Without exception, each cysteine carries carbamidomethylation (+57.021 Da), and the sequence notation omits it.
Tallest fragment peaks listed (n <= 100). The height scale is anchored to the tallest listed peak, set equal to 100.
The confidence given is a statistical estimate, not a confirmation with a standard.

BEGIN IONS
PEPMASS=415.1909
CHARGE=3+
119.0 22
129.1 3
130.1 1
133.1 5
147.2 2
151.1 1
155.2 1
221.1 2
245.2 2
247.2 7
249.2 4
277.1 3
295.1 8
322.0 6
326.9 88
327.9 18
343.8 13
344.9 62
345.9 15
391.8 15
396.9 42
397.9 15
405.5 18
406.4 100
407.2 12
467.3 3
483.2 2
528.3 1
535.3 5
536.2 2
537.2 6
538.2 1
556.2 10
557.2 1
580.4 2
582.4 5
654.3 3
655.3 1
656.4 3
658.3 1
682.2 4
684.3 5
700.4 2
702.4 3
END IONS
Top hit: DGFLRDDDYK [probable]
Modified residues: none | Formula: C54H78N14O20 | Error: -0.7 ppm | Matched intensity: 26% | Bonds covered: 2 of 9 | Protein: Cilia- and flagella-associated protein 47 (CFAP47, Q6ZTR5) | Protein positions: 379-388 | Species: Homo sapiens | Stretches of unproven order: D1-L4, D6-K10
Fragment assignments:
mz,ion
406.4,y(6)++
295.1,b(5)++
129.1,y(1)-H2O
343.8,b(6)-H2O++
556.2,y(9)-H2O++ or y(9)-NH3++

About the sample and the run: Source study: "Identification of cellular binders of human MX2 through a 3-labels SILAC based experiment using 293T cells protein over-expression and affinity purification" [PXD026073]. Sample: Homo sapiens. Experimental condition: strain: 293T; material: cell lysate; extract: streptavidin affinity purification. Digestion of the proteins employed trypsin. Acquired on LTQ Orbitrap Velos. Fragment m/z values are accurate only to about 0.5.